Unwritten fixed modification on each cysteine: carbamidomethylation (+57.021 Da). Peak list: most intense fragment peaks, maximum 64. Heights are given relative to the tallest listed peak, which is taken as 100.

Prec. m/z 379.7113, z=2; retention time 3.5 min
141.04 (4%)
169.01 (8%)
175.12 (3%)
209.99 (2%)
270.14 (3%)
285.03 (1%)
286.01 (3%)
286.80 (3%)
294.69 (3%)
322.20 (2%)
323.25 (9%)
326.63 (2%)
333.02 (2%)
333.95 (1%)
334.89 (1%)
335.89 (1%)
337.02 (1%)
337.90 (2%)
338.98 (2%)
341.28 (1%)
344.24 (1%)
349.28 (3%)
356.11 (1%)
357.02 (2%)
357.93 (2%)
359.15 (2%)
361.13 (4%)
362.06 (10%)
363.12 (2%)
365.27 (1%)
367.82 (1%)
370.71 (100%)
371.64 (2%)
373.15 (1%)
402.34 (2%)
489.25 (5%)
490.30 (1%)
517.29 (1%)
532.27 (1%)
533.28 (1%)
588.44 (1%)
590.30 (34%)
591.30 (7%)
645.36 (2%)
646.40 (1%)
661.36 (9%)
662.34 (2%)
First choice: (+42.01)-AGVGAVSR
ID confidence: highly likely, 95%
Calculated mass: 757.4083 Da; Mass error: -0.3 ppm; Intensity explained: 51%; Backbone bonds with an ion: 5 of 7; From protein: Succinate dehydrogenase [ubiquinone] flavoprotein subunit, mitochondrial (Sdha, Q8K2B3); Residues: 2-9; Measured neutral mass: 757.408 Da; Order taken from the database: G4-A5, V6-S7
Ion assignments: 175.12 y1, 270.14 b3, 294.69 y6^2+, 323.25 y7^2+, 361.13 y3, 370.71 precursor-18^2+, 489.25 y5, 490.30 y5 isotope, 645.36 y7, 646.40 y7 isotope

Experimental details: Taxon: Mus musculus. Recorded for this sample: strain: Neuro2a; material: cells; treatment: biotin; extract: streptavidin pull-down, SDS-PAGE gel slice, in-gel trypsin digest; method: nanoLC C18, LTQ-Orbitrap Velos Pro, data-dependent CID. The protease here was trypsin. Fragment masses are of low resolution, good to about 0.5 m/z.